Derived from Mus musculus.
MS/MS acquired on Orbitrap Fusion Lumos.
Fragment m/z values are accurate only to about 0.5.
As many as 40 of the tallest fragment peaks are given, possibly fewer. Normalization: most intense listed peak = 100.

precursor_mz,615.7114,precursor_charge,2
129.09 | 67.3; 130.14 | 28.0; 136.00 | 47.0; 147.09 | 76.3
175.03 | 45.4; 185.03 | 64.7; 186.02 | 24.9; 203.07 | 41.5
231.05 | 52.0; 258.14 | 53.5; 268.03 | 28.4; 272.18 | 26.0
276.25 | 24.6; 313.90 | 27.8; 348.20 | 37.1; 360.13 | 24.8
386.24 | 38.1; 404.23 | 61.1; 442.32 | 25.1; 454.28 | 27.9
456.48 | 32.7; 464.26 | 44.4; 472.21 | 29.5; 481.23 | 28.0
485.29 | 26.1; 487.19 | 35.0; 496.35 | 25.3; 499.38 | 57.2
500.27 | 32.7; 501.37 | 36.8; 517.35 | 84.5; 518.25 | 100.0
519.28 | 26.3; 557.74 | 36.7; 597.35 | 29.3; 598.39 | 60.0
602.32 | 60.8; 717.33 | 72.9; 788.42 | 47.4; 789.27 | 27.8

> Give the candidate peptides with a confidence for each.
* DDNADT[Phospho]DQEK	0.99

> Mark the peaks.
[(147.09, "y1"), (717.33, "y6-H3PO4"), (129.09, "y1-H2O"), (404.23, "y3"), (602.32, "y5-H3PO4"), (231.05, "b2"), (788.42, "y7-H3PO4"), (203.07, "a2"), (789.27, "y7-H3PO4 isotope"), (276.25, "y2")]

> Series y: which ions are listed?
y1, y2 and y3.